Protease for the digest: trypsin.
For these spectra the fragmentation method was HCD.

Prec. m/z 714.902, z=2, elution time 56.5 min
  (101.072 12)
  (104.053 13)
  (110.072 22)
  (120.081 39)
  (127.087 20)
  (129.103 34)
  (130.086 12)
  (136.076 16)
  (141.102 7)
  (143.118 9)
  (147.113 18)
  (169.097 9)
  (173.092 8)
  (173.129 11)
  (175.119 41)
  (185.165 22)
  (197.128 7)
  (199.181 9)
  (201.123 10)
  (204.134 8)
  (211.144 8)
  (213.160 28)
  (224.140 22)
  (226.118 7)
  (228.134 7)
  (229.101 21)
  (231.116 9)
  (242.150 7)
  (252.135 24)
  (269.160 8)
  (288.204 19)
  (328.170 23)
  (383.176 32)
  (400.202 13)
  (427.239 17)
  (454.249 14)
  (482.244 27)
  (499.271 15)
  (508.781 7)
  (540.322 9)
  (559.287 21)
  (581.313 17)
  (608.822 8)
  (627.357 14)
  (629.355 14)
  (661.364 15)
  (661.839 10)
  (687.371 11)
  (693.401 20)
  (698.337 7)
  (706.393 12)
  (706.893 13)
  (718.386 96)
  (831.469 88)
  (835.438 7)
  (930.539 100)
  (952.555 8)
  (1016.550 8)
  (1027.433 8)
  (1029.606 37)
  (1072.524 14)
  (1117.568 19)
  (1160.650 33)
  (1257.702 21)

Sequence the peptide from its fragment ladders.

The precursor is at m/z 714.902, its charge is 2+, and its neutral mass is 1427.789 Da.

We read the y series from the C-terminus, starting from water plus a proton (19.018):
y1 175.119: +156.101 = R
y? 661.364: +486.245 = an unassigned stretch
y? 718.386: +57.022 = G
y? 831.469: +113.083 = L/I
y? 930.539: +99.070 = V
y? 1029.606: +99.067 = V
y? 1160.650: +131.044 = M
y? 1257.702: +97.052 = P
Whole peptide (MH+) minus the last y ion: 171.09 = K with the terminal +43.01

b series, reading in from the N-terminus, initial value a proton (1.007):
b? 269.160: +268.153 = an unassigned stretch
b? 400.202: +131.042 = M
b? 499.271: +99.069 = V

Sequence with mass gaps: [+43.0058]-KPMVVLG[486.245 Da]R. Mass does not tell L from I, so L stands for either.

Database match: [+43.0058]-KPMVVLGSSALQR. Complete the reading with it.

486.245: SSALQ, 486.244 by calculation
Whole peptide: calculated 1427.792 Da, measured 1427.789.

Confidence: 98%
Assigned peaks: imm(Q) 101.072; imm(M) 104.053; y1 175.119; int(VL-CO) 185.165; int(VL) 213.160; int(PM) 229.101; int(MV) 231.116; int(LQ) 242.150; b2-NH3 252.135; b2 269.160; int(PMV) 328.170; b3-NH3 383.176; b3 400.202; int(PMVV) 427.239; b4-NH3 482.244; b4 499.271; int(PMVVL) 540.322; b5-NH3 581.313; y12²⁺ 629.355; y6 661.364; p-NH3²⁺ 706.393; p-NH3²⁺ M+1 706.893; y7 718.386; y8 831.469; y9 930.539; y10 1029.606; y11 1160.650; y12 1257.702